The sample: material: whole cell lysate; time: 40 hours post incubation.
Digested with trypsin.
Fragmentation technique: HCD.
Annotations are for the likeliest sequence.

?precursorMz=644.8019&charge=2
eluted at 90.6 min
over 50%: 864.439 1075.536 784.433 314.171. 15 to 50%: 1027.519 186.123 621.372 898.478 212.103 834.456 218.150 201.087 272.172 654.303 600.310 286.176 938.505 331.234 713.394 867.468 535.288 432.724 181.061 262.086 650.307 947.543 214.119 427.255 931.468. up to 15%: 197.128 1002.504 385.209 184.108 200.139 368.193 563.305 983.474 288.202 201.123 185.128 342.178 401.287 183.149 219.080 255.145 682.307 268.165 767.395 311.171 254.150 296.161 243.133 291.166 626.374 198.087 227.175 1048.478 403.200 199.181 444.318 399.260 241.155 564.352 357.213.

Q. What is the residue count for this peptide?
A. Peptide length = 10 residues.

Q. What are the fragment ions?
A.
y(2) 288.202
y(3) 401.287
y(4) 564.352
y(5) 621.372
y(6) 784.433
y(7) 898.478
y(8) 1027.519
b(2) 262.086
b(2)-CH4SO 198.087

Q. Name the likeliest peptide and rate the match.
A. {"NM(ox)ENYGYLIR": "high, 99%"}
Likely co-fragmented peptide: TALAM(ox)ALAQEPR (2+), giving y(2) 272.172, b(3) 286.176, b(4) 357.213, y(5) 600.310, y(6) 713.394, y(8) 931.468, y(9) 1002.504